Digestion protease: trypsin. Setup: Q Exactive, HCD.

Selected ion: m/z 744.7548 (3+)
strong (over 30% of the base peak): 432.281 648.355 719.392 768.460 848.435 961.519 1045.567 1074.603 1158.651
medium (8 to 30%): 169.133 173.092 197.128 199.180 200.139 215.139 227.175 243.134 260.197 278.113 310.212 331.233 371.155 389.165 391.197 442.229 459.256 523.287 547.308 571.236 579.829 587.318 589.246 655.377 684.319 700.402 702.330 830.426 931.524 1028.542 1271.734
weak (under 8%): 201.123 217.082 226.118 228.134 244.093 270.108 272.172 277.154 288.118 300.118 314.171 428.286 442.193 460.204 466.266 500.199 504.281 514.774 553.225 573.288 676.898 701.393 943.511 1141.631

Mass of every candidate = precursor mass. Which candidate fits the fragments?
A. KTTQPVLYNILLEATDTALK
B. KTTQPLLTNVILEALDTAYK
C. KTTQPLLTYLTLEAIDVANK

A - KTTQPVLYNILLEATDTALK. Matching b and y ions: 19 for A, 1 for B and 1 for C.

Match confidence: confident, 99%
Ions assigned: internal-PV-CO (169.133) | internal-AT (173.092) | internal-PV (197.128) | internal-IL-CO (199.180) | internal-NI-CO (200.139) | internal-LE-CO (215.139) | internal-TD (217.082) | internal-QP (226.118) | internal-IL (227.175) | internal-NI (228.134) | internal-LE (243.134) | y2 (260.197) | internal-ATD-H2O (270.108) | internal-LY (277.154) | internal-YN (278.113) | internal-ATD (288.118) | internal-PVL (310.212) | b3-NH3 (314.171) | y3 (331.233) | internal-ATDT (389.165) | internal-LYN (391.197) | y4 (432.281) | b4-NH3 (442.229) | b4 (459.256) | b8²⁺ (466.266) | internal-LYNI (504.281) | b9-NH3²⁺ (514.774) | b9²⁺ (523.287) | y5 (547.308) | b10²⁺ (579.829) | internal-PVLYN (587.318) | y6 (648.355) | b6 (655.377) | internal-PVLYNI (700.402) | y7 (719.392) | b7 (768.460) | y8-H2O (830.426) | y8 (848.435) | b8 (931.524) | y9-H2O (943.511) | y9 (961.519) | b9-NH3 (1028.542) | b9 (1045.567) | y10 (1074.603) | b10-NH3 (1141.631) | b10 (1158.651) | b11 (1271.734)